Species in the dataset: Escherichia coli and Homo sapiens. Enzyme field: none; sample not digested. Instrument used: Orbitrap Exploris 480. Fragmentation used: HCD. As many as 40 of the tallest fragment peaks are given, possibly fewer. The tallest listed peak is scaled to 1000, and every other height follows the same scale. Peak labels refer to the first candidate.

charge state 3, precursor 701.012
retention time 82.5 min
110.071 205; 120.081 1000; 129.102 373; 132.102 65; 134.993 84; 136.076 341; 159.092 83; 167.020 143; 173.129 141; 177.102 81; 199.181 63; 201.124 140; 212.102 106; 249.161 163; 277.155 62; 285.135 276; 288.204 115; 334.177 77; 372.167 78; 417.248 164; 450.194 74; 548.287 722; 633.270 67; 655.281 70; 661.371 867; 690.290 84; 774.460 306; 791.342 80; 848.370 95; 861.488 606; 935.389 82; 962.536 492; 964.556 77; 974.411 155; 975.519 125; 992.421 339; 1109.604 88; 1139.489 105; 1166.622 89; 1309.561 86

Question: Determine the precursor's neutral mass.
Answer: Applying (m/z − 1.00728) × 3 yields 2100.014 Da.

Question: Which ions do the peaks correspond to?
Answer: 132.102 y1 +L, 288.204 y2 +R, 417.248 y3 +E, 548.287 y4 +M, 661.371 y5 +L, 774.460 y6 +L, 861.488 y7 +S, 962.536 y8 +T, 1109.604 y9 +F, 1166.622 y10 +G, 285.135 b2 +FH, 372.167 b3 +S, 791.342 b8, 848.370 b9 +G, 992.421 b11 +SG, 1139.489 b12 +F, 974.411 b11-H2O, 1309.561 b14-H2O, 655.281 b14-H2O 2+, 173.129 internal SL-CO, 201.124 internal SL, 110.071 imm(H), 120.081 imm(F)

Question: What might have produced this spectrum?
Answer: FHSFGGGTGSGFTSLLMERL (confidence 99%)

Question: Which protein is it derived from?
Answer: Tubulin alpha-1A chain (TUBA1A, Q71U36, Homo sapiens), residues 138 to 157; the same sequence is also encoded elsewhere (other genes: 4).

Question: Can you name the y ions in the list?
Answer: y1, y2, y3, y4, y5, y6, y7, y8, y9 and y10.

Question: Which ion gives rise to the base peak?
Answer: The signal at m/z 120.081 corresponds to imm(F), namely the immonium ion of phenylalanine.

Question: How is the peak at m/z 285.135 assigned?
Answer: The ion b2 accounts for m/z 285.135: the first 2 residues (FH), charge 1+.